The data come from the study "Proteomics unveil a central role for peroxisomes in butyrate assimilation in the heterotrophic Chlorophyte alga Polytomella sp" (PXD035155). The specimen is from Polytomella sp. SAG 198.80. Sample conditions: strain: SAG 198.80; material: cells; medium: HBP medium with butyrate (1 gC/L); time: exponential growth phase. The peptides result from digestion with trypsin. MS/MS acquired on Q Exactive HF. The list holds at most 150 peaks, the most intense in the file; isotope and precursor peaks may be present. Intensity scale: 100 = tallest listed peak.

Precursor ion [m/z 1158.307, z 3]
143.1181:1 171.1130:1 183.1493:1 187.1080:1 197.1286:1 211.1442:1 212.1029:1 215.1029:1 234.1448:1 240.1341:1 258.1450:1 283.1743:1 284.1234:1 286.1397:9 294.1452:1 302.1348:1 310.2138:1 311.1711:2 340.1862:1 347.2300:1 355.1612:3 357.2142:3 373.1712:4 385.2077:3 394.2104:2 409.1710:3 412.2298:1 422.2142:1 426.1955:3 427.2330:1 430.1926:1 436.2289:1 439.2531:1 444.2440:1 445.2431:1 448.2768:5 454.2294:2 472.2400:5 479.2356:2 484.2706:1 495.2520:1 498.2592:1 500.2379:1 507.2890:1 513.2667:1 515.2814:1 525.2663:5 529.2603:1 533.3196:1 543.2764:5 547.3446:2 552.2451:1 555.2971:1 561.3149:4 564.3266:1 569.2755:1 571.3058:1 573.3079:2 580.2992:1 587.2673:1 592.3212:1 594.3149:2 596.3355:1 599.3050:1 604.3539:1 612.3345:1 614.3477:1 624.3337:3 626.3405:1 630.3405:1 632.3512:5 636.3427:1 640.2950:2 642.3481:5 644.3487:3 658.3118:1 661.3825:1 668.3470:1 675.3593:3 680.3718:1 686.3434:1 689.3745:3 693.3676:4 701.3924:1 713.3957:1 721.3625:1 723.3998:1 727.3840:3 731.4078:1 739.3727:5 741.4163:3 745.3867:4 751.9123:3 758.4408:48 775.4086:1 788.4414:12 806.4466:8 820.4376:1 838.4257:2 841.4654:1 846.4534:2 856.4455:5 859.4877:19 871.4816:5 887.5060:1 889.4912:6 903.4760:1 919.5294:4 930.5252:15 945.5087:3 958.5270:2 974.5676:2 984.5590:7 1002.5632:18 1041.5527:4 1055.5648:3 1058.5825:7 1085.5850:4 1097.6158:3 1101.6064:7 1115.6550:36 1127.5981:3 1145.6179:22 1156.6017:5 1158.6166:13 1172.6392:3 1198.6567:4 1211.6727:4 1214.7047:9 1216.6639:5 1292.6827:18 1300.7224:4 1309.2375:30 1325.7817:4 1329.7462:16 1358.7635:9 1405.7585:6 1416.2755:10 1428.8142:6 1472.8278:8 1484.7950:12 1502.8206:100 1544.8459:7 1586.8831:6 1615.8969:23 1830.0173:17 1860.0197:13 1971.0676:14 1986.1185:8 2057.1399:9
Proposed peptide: GLDVSAVDVPVIGGHAGVTILPLFSQATPNVTLSK
Match confidence: 0.99
PTMs: none; Calculated monoisotopic mass: 3471.8977 Da; Share of listed intensity explained: 64%; Bond coverage: 26 of 34; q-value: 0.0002; Source protein: Malate dehydrogenase (PPAR00522_LOCUS17819, A0A6U0Y689); Residues: 185-219
Peak labels: 234.1448 y2 | 347.2300 y3 | 448.2768 y4 | 547.3446 y5 | 661.3825 y6 | 758.4408 y7 | 859.4877 y8 | 930.5252 y9 | 1058.5825 y10 | 1145.6179 y11 | 573.3079 y11^2+ | 1292.6827 y12 | 1405.7585 y13 | 1502.8206 y14 | 751.9123 y14^2+ | 1615.8969 y15 | 1830.0173 y17 | 1986.1185 y19 | 2057.1399 y20 | 1097.6158 y21^2+ | 1309.2375 y26^2+ | 1358.7635 y27^2+ | 1416.2755 y28^2+ | 1544.8459 y31^2+ | 1101.6064 y33^3+ | 171.1130 b2 | 286.1397 b3 | 385.2077 b4 | 472.2400 b5 | 543.2764 b6 | 642.3481 b7 | 856.4455 b9 | 1971.0676 b21 | 741.4163 y7-NH3 | 841.4654 y8-H2O | 1041.5527 y10-NH3 | 1127.5981 y11-H2O | 1484.7950 y14-H2O | 984.5590 y19-H2O^2+ | 1300.7224 y26-NH3^2+ | 454.2294 b5-H2O | 525.2663 b6-H2O | 624.3337 b7-H2O | 739.3727 b8-H2O | 838.4257 b9-H2O | 143.1181 a2 | 258.1450 a3 | 357.2142 a4 | 444.2440 a5 | 515.2814 a6 | 614.3477 a7 | 183.1493 int(LP-CO) | 187.1080 int(VS) | 197.1286 int(VP) | 211.1442 int(LP) | 212.1029 int(PN) | 215.1029 int(DV) | 284.1234 int(DVS-H2O) | 302.1348 int(DVS) | 310.2138 int(PVI) | 311.1711 int(PNV) | 373.1712 int(DVSA) | 445.2431 int(PLFS) | 561.3149 int(PVIGGH) | 612.3345 int(PNVTLS)